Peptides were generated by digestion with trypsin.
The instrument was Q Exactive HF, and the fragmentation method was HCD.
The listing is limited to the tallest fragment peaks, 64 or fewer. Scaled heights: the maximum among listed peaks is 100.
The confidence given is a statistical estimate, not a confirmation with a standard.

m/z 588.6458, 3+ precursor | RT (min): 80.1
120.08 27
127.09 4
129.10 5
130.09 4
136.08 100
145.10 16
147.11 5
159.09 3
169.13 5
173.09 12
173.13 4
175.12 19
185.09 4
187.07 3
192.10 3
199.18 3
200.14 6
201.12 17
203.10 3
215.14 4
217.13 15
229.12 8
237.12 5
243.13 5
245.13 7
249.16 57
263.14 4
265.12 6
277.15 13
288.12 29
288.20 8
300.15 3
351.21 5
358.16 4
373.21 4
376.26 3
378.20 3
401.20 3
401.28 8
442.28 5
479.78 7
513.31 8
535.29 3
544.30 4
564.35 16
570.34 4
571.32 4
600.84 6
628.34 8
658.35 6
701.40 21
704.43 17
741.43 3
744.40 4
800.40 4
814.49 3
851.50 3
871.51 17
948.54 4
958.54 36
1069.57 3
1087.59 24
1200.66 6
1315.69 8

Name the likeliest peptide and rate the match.
LYTADLESGLHYLLR, 0.99

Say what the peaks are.
136.08 -> imm. Y; 145.10 -> TA-CO internal; 173.09 -> TA internal; 175.12 -> y1; 187.07 -> AD internal; 201.12 -> DL-CO internal; 215.14 -> LE-CO internal; 229.12 -> DL internal; 237.12 -> YT-CO internal; 243.13 -> LE internal; 249.16 -> a2; 265.12 -> YT internal; 277.15 -> b2; 288.12 -> TAD internal; 288.20 -> y2; 300.15 -> ADL internal; 351.21 -> y5^2; 358.16 -> DLE internal; 378.20 -> b3; 401.20 -> TADL internal; 401.28 -> y3; 479.78 -> y8^2; 535.29 -> y9-H2O^2; 544.30 -> y9^2; 564.35 -> y4; 600.84 -> y10^2; 658.35 -> y11^2; 701.40 -> y5; 744.40 -> y13^2; 814.49 -> y6; 871.51 -> y7; 958.54 -> y8; 1069.57 -> y9-H2O; 1087.59 -> y9; 1200.66 -> y10; 1315.69 -> y11

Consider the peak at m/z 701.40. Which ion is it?
m/z 701.40 represents y5, namely the last 5 residues (HYLLR), charge 1+.

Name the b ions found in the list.
b2 and b3.

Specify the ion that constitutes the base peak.
The ion at m/z 136.08 is imm. Y, corresponding to the immonium ion of tyrosine.